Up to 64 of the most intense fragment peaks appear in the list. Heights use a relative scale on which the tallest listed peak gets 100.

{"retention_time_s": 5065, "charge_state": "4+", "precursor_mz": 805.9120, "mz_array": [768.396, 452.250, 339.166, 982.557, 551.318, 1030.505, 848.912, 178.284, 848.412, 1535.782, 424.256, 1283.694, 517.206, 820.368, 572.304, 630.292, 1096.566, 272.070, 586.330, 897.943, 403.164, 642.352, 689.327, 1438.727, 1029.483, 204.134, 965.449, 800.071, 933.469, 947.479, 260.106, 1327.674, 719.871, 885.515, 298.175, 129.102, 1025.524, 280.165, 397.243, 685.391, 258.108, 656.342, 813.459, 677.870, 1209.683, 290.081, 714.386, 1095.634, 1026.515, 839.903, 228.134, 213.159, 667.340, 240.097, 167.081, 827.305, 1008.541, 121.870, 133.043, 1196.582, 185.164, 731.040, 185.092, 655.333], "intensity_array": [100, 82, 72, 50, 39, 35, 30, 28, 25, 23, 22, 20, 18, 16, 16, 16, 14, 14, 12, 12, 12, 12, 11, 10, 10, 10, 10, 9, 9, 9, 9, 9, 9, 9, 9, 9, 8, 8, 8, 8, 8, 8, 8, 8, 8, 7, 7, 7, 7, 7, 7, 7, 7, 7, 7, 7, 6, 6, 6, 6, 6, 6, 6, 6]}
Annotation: 204.134 y_2, 1438.727 y_13, 719.871 y_13++, 1535.782 y_14, 768.396 y_14++, 848.412 y_15++, 897.943 y_16++, 947.479 y_17++, 731.040 y_20+++, 689.327 b_6, 820.368 b_7, 1030.505 b_9, 1327.674 b_12, 129.102 y_1-H2O, 839.903 y_15-NH3++, 1196.582 b_11-H2O, 655.333 b_12-H2O++, 280.165 int LPS-H2O, 298.175 int LPS, 397.243 int PSLV, 656.342 int PSLVVC(cam), 133.043 imm(C(cam)), 848.912 y_15++ M+1
Call: SKLAEC(cam)MPLPSLVVC(cam)PPTLTGHWVDEVGK
How sure: probable, 90%
Chemical formula: C143H230N36O42S3
Calculated mass: 3219.6130 Da
Mass error: +1.8 ppm
Share of listed intensity explained: 37%
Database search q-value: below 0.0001
Protein match: TATA-binding protein-associated factor 172 (BTAF1, O14981)
Position in protein: 1319-1347
Species: Homo sapiens
Precursor neutral mass: 3219.619 Da
Order not fixed by the main ion series: S1-C6, P8-L9, P10-L12, P17-V27, G28-K29

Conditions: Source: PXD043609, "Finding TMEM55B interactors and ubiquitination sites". Sample from Homo sapiens. The sample: strain: U2OS; material: cells; genotype: overexpression of TMEM55B-GFP; extract: GFP immunoprecipitation, gel bands. Enzyme used for proteolysis: trypsin. MS/MS on Orbitrap Fusion Lumos, fragmentation by HCD.